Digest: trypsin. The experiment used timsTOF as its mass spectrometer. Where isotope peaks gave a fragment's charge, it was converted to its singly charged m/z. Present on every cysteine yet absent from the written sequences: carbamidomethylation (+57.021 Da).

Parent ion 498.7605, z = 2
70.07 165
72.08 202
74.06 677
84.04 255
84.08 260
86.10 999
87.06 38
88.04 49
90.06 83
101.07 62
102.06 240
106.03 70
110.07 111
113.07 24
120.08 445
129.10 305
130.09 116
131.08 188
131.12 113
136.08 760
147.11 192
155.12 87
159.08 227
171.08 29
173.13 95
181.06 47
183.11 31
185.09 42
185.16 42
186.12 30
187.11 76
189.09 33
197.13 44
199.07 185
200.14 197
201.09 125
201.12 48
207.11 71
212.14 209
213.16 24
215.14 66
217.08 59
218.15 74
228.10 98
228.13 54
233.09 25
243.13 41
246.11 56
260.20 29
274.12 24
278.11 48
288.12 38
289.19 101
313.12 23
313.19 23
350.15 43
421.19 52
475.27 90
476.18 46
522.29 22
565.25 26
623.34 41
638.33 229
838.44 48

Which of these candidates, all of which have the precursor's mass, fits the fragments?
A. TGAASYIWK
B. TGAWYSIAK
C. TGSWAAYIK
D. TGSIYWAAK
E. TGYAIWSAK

Candidate D: TGSIYWAAK.

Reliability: high, 99%
Assigned peaks:
147.11 → y1
218.15 → y2
289.19 → y3
475.27 → y4
638.33 → y5
838.44 → y7
159.08 → b2
246.11 → b3
129.10 → y1-H2O
130.09 → y1-NH3
200.14 → y2-H2O
201.12 → y2-NH3
228.10 → b3-H2O
74.06 → a1
131.08 → a2
421.19 → int(YWA)
84.08 → imm(K-NH3)
86.10 → imm(L/I)
136.08 → imm(Y)